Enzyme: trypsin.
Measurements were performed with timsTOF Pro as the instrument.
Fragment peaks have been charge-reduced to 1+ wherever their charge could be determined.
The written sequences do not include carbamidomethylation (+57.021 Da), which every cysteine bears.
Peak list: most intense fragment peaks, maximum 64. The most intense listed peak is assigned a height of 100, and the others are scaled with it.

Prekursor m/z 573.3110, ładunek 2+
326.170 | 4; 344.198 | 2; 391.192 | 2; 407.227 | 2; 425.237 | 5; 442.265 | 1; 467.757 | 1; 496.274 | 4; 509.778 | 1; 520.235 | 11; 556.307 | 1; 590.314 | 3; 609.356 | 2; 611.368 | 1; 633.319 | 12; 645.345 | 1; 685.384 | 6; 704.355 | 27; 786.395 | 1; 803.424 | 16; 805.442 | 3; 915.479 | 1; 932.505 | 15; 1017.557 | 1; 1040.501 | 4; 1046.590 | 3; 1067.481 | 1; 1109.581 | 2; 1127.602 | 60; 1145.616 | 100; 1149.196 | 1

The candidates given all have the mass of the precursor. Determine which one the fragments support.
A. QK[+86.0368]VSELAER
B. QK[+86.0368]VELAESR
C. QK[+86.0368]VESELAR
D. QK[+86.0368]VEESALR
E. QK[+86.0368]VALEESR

Candidate E: QK[+86.0368]VALEESR. Matched b and y ions: 4 for A, 5 for B, 4 for C, 4 for D and 7 for E.

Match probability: 90%
Fragment annotation: 391.192 y3 | 520.235 y4 | 633.319 y5 | 704.355 y6 | 803.424 y7 | 1017.557 y8 | 442.265 b3 | 786.395 y7-NH3 | 326.170 b2-NH3 | 425.237 b3-NH3 | 496.274 b4-NH3 | 609.356 b5-NH3 | 1145.616 precursor